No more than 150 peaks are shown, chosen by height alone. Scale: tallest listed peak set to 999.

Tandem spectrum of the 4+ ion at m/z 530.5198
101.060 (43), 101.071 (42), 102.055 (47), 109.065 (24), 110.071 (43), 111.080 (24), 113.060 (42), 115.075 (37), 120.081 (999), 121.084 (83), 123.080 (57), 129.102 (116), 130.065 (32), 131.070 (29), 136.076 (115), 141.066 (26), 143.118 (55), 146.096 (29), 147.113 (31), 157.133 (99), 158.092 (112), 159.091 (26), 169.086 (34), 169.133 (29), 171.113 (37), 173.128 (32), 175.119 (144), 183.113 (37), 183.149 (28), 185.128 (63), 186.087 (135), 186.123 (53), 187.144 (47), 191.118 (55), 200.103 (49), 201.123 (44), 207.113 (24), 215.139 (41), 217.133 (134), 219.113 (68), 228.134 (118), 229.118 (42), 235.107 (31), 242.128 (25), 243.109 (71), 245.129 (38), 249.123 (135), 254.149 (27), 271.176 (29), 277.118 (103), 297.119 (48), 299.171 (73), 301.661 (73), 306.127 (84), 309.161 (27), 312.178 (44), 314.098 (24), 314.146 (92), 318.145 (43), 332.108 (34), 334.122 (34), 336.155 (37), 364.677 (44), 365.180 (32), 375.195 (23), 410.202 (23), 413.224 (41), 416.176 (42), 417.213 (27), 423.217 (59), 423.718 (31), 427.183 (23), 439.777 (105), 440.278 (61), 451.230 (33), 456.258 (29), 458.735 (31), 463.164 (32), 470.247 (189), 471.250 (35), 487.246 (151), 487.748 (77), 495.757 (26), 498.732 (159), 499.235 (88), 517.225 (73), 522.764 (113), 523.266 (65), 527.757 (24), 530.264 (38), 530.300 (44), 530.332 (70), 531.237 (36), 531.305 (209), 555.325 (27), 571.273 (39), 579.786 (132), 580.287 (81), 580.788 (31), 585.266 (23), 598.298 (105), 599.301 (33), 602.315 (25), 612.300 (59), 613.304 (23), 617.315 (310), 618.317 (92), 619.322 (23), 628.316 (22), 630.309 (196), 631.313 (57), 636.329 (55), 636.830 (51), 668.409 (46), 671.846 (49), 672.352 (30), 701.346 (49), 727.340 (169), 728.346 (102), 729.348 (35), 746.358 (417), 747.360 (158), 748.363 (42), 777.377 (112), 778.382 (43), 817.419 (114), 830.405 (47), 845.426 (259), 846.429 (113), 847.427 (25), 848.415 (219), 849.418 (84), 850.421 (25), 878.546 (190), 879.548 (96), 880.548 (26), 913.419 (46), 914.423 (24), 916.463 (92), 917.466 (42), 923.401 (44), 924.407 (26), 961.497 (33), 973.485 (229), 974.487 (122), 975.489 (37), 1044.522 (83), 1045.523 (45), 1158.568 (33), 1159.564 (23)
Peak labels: 175.119 is y1, 312.178 is y2, 413.224 is y3, 470.247 is y4, 617.315 is y5, 309.161 is y5++, 746.358 is y6, 845.426 is y7, 423.217 is y7++, 916.463 is y8, 458.735 is y8++, 973.485 is y9, 487.246 is y9++, 1044.522 is y10, 522.764 is y10++, 1158.568 is y11, 579.786 is y11++, 636.329 is y12++, 671.846 is y13++, 186.123 is b2, 416.176 is b4, 517.225 is b5, 630.309 is b6, 777.377 is b7, 848.415 is b8, 961.497 is b9, 158.092 is y1-NH3, 364.677 is y6-H2O++, 571.273 is y11-NH3++, 612.300 is b6-H2O, 830.405 is b8-H2O, 602.315 is a6, 143.118 is internal AV-CO, 157.133 is internal AL-CO, 171.113 is internal AV, 185.128 is internal AL, 186.087 is internal NA, 187.144 is internal TL-CO, 191.118 is internal FA-CO, 200.103 is internal AGA, 201.123 is internal VE-CO, 215.139 is internal TL, 219.113 is internal FA, 228.134 is internal LN, 229.118 is internal VE, 243.109 is internal NAG, 249.123 is internal EF-CO, 277.118 is internal EF, 299.171 is internal ALN, 314.098 is internal DDT-H2O, 314.146 is internal NAGA, 332.108 is internal DDT, 102.055 is immonium E, 110.071 is immonium H, 120.081 is immonium F, 121.084 is immonium F isotope, 365.180 is y6-H2O++ isotope, 423.718 is y7++ isotope, 471.250 is y4 isotope, 487.748 is y9++ isotope, 523.266 is y10++ isotope, 580.287 is y11++ isotope, 580.788 is y11++ 2nd isotope, 613.304 is b6-H2O isotope, 618.317 is y5 isotope, 619.322 is y5 2nd isotope, 631.313 is b6 isotope, 636.830 is y12++ isotope, 672.352 is y13++ isotope, 747.360 is y6 isotope, 748.363 is y6 2nd isotope, 778.382 is b7 isotope, 846.429 is y7 isotope, 847.427 is y7 2nd isotope, 849.418 is b8 isotope, 850.421 is b8 2nd isotope, 917.466 is y8 isotope, 974.487 is y9 isotope, 975.489 is y9 2nd isotope, 1045.523 is y10 isotope, 1159.564 is y11 isotope
Match: GKDDTLFALNAGAVEFGTHR (confidence 99%)
PTMs: none
Molecular formula: C93H143N27O30
Calculated monoisotopic mass: 2118.0494 Da
Share of listed intensity explained: 67%
Backbone bonds with an ion: 17 of 19
Species: Streptomyces albidoflavus
Likely interfering peptide: M(+15.99)WEFFER, charge 2, m/z 530.73; its peaks: 334.122 is b2, 451.230 is y3, 463.164 is b3, 598.298 is y4, 727.340 is y5, 913.419 is y6

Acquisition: Proteolysis: trypsin. Which instrument and fragmentation? Orbitrap Exploris 480 and HCD.